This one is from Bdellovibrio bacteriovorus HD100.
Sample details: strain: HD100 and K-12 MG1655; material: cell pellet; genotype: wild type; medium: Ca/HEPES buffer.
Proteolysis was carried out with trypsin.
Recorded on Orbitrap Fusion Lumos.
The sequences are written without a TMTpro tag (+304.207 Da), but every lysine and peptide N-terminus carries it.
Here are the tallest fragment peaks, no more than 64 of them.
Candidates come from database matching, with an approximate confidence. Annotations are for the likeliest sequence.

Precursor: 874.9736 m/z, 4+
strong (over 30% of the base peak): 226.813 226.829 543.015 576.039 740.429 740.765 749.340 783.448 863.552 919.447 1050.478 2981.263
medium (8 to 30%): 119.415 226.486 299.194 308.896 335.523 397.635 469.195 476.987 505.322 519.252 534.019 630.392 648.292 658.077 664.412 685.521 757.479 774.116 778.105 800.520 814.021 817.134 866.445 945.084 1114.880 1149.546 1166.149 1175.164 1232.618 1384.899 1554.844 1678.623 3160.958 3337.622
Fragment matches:
- 505.32: b5^3+
- 519.25: y4
- 543.02: b6^3+
- 576.04: b7^3+
- 630.39: b8^3+
- 648.29: y5
- 740.43: b11^3+
- 740.77: b11^3+ M+1
- 749.34: y6
- 757.48: b5^2+
- 783.45: b12^3+
- 814.02: b6^2+
- 863.55: b7^2+
- 919.45: y8
- 945.08: b8^2+
- 1050.48: y9
- 1149.55: y10
- 1166.15: b12-NH3^2+
Plausible peptides:
1. KKTENIVYTNDEVMGLTEESQR (confidence 99%)
PTMs: only the fixed ones; Molecular formula: C132[13C]21H253N33[15N]6O50S; Calculated monoisotopic mass: 3495.8701 Da; Error: -1.4 ppm; Bond coverage: 11 of 21; Protein match: Uncharacterized protein (Bd3761, Q6MH04); Organism: Bdellovibrio bacteriovorus; Neutral mass: 3495.865 Da; Order taken from the database: K1-N5, T9-D11, G15-L16, E19-R22